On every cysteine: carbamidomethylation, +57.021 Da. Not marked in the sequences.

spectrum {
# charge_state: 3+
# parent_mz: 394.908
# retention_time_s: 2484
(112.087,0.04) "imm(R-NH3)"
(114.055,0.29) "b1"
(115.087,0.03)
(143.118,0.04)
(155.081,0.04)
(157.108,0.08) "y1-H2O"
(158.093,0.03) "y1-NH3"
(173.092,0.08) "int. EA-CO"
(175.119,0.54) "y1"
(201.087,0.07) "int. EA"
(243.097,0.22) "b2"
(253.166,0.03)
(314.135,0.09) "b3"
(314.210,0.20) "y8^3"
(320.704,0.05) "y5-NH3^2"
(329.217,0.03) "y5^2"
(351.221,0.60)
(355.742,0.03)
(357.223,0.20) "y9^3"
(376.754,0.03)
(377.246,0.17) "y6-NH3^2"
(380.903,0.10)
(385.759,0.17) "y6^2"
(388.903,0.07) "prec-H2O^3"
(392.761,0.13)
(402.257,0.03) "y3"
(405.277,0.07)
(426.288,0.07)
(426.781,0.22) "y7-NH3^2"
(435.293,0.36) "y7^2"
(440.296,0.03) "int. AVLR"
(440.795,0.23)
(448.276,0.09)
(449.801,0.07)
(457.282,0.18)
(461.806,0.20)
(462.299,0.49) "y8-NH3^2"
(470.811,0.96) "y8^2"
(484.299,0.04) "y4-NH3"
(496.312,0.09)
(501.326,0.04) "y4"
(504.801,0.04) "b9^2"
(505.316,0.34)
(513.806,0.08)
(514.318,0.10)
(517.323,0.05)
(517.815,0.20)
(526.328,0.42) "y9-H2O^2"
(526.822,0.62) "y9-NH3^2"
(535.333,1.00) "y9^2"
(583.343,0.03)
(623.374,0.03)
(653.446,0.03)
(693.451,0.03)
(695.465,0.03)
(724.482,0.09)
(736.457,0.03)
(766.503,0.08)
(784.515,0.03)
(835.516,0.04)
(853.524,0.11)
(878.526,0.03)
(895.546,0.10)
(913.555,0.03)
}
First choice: (ac)-AEAVLRVARR
Certainty: very strong
Chemical formula: C50H91N19O14 | Monoisotopic mass: 1181.6993 Da | Bond coverage: 8 of 9 | Organism: Homo sapiens | Neutral mass: 1181.702 Da

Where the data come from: Sample origin: Homo sapiens. Proteolysis: trypsin. Fragmentation | HCD.